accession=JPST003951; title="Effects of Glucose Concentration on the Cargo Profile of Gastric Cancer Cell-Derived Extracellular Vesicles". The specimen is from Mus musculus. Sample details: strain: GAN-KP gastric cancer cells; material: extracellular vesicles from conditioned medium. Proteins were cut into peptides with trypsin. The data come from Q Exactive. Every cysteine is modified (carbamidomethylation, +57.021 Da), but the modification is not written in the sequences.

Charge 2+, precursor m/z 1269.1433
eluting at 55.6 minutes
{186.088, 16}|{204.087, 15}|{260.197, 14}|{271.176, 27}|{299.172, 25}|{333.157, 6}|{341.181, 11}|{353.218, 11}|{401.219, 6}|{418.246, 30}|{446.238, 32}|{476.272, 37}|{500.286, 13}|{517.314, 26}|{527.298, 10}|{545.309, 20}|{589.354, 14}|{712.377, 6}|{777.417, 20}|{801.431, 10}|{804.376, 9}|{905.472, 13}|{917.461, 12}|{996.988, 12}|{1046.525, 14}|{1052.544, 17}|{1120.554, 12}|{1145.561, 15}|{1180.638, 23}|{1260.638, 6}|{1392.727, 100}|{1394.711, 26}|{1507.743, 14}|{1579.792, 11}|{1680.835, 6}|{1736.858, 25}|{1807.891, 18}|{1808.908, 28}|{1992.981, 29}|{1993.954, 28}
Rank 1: GAGLFVGQAGTADPDKFQGMISELK (confidence 99%)
Chemical formula: C112H177N29O36S
Theoretical neutral mass: 2536.2632 Da
Cleavages seen: 15 of 24
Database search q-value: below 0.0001
Order not shown by the fragments: G1-G3, G7-Q8, G10-A12, P14-D15, G19-M20, S22-E23, L24-K25
Interpreted peaks:
{186.088, 16} (b3+)|{204.087, 15} (none)|{260.197, 14} (y2+)|{271.176, 27} (a4+)|{299.172, 25} (b4+)|{333.157, 6} (internal FQG)|{341.181, 11} (internal PDK)|{353.218, 11} (none)|{401.219, 6} (none)|{418.246, 30} (a5+)|{446.238, 32} (b5+)|{476.272, 37} (y4+)|{500.286, 13} (none)|{517.314, 26} (a6+)|{527.298, 10} (b6-H2O+)|{545.309, 20} (b6+)|{589.354, 14} (y5+)|{712.377, 6} (b8-H2O+)|{777.417, 20} (y7+)|{801.431, 10} (b9+)|{804.376, 9} (none)|{905.472, 13} (y8+)|{917.461, 12} (none)|{996.988, 12} (y19++)|{1046.525, 14} (y20++)|{1052.544, 17} (y9+)|{1120.554, 12} (none)|{1145.561, 15} (b13+)|{1180.638, 23} (y10+)|{1260.638, 6} (parent-NH3++)|{1392.727, 100} (y12+)|{1394.711, 26} (none)|{1507.743, 14} (y13+)|{1579.792, 11} (none)|{1680.835, 6} (none)|{1736.858, 25} (y16+)|{1807.891, 18} (y17+)|{1808.908, 28} (y17+ 13C)|{1992.981, 29} (y19+)|{1993.954, 28} (none)